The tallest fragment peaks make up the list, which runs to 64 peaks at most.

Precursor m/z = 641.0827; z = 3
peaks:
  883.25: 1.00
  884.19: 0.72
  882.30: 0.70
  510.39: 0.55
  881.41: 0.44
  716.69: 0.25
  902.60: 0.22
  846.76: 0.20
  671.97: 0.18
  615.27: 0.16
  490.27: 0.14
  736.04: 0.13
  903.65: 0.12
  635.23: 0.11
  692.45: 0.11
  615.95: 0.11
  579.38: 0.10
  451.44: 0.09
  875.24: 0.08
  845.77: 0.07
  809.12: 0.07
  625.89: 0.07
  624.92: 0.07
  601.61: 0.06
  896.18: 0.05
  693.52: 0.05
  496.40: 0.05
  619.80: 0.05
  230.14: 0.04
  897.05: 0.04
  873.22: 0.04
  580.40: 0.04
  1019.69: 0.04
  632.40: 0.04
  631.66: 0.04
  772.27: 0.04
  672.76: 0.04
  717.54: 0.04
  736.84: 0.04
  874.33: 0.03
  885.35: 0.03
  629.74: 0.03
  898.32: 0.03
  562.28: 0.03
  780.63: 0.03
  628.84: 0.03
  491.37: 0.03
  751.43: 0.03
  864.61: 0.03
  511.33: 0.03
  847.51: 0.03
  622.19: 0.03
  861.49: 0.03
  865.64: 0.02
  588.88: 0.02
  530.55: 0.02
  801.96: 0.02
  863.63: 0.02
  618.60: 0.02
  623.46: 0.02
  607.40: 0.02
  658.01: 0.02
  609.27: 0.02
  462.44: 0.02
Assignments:
510.39	b4(2+)
716.69	y7(2+)
902.60	y5
671.97	b7(2+)
615.27	b6(2+)
490.27	b2
736.04	b8(2+)
903.65	y5 M+1
635.23	p-H2O(3+)
692.45	y3
579.38	y2
451.44	y1
693.52	y3 M+1
580.40	y2 M+1
1019.69	b4
780.63	y8(2+)
491.37	b2 M+1
462.44	a2
Sequence: [+304.2071]-GQPK[+304.2071]PILQK[+304.2071] 99%
Mods: a TMTpro tag on the N-terminus, a TMTpro tag on K4 and a TMTpro tag on K9
Calculated mass: 1920.2342 Da
Share of listed intensity explained: 34%
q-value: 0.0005
Source protein: Adenomatous polyposis coli protein (APC, P25054)
Order not shown by the fragments: P3-K4, P5-I6

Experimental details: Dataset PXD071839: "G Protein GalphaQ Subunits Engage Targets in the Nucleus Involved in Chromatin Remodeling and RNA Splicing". Sample species: Homo sapiens. Recorded for this sample: strain: HEK293A; material: cells; extract: streptavidin pulldown of biotinylated proteins; multiplexed conditions: Galphaq(Q209L)-TurboID, Galphaq(wild type)-TurboID, TurboID-CaaX control. The enzyme used for digestion was trypsin. Mass spectrometer Orbitrap Fusion, fragmentation CID. Fragment tolerance: 0.5 m/z.